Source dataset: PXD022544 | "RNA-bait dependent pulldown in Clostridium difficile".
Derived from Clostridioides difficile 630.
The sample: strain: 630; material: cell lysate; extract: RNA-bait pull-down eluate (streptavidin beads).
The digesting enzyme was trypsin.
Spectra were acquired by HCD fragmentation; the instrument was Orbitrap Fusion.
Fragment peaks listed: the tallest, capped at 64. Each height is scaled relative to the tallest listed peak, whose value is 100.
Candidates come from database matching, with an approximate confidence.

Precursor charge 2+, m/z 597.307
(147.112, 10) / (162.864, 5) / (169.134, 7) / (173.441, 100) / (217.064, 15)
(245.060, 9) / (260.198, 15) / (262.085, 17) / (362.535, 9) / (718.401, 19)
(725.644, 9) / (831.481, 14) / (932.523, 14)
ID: M[+15.9949]NTLDETLLK - 0.99
Elemental formula: C50H88N12O19S | Calculated monoisotopic mass: 1192.6009 Da | Intensity explained: 40% | Bond coverage: 5 of 9 | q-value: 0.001 | Protein: Glutaminase (glsA, Q189A6) | Organism: Clostridioides difficile | Neutral mass: 1192.599 Da
Fragment ions:
y1	147.112
b2-17	245.060
y2	260.198
b2	262.085
y6	718.401
y7	831.481
y8	932.523